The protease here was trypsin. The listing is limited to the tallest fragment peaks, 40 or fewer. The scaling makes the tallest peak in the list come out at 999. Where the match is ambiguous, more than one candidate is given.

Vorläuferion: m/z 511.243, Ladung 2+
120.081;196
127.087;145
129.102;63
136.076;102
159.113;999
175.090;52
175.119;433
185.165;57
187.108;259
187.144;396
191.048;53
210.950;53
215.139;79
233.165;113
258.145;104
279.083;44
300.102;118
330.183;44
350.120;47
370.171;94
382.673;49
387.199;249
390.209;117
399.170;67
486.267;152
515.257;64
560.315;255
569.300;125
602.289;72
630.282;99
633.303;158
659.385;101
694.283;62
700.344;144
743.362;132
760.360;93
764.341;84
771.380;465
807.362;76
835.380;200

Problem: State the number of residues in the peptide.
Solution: Its length is 9 residues.

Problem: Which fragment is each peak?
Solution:
  175.119 y1 +R
  387.199 y3 +PD
  486.267 y4 +V
  633.303 y5 +M[Oxidation]
  764.341 y6 +M
  382.673 y6^2
  835.380 y7 +A
  187.108 b2 +SV
  258.145 b3 +A
  370.171 y3-NH3
  569.300 y5-CH4SO
  700.344 y6-CH4SO
  771.380 y7-CH4SO
  159.113 a2
  279.083 MM[Oxidation] internal
  350.120 AMM[Oxidation] internal

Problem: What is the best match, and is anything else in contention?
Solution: SVAMM[Oxidation]VPDR
How sure: very high, 98%